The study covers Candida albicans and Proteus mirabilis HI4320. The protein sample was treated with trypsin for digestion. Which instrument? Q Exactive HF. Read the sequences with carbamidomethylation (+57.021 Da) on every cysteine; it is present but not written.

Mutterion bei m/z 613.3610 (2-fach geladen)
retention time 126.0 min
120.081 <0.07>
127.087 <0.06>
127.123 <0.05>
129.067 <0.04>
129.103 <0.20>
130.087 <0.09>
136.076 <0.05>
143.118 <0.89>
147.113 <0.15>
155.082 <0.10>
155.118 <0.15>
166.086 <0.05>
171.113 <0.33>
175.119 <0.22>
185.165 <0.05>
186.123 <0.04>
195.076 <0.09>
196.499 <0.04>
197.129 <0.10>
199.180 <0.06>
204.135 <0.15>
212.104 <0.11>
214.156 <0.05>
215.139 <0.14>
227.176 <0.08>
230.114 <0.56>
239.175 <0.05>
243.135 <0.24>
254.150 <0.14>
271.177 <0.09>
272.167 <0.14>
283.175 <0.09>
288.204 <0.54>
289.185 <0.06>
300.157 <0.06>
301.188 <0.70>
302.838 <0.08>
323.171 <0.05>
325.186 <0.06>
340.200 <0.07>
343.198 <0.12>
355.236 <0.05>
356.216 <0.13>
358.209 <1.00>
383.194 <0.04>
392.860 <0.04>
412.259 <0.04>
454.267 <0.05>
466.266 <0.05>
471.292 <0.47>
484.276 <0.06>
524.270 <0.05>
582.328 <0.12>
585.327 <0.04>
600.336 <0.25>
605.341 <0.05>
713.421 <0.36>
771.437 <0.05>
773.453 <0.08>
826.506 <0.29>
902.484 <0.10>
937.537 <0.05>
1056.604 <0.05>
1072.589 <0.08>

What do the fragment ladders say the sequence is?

Precursor (2+) at m/z 613.3610: neutral mass 1224.707 Da.

From a start of water plus a proton (19.018), the y ions read from the C-terminal end:
y1 147.113: +128.095 = K
y2 204.135: +57.022 = G
y3 301.188: +97.053 = P
y4 358.209: +57.021 = G
y5 471.292: +113.083 = L/I
y6 600.336: +129.044 = E
y7 713.421: +113.085 = L/I
y8 826.506: +113.085 = L/I
Subtracting the last y ion from MH+: 399.21 = residues not identified by this step

Reading, N- to C-terminus: {399.21}LLELGPGK (unresolved stretches are given as masses). Any L could be I.

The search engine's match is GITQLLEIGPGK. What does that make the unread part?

399.21 = GITQ (calculated 399.212)
The whole peptide comes to 1224.708 Da, against 1224.707 measured.

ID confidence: almost certain, 99%
Peaks accounted for:
mz,ion
127.087,int GP-28
129.103,y1-18
130.087,y1-17
143.118,a2
147.113,y1
155.082,int GP
171.113,b2
186.123,y2-18
197.129,int IT-18
199.180,int LL-28
204.135,y2
212.104,int GPG
215.139,int IT
227.176,int LL
230.114,int TQ
243.135,int LE
254.150,b3-18
283.175,y3-18
300.157,int EIG
301.188,y3
325.186,int IGPG
340.200,y4-18
343.198,int ITQ
355.236,int QLL
356.216,int LLE
358.209,y4
383.194,b4-17
454.267,y5-17
471.292,y5
484.276,int QLLE
582.328,y6-18
600.336,y6
713.421,y7
826.506,y8
937.537,y9-17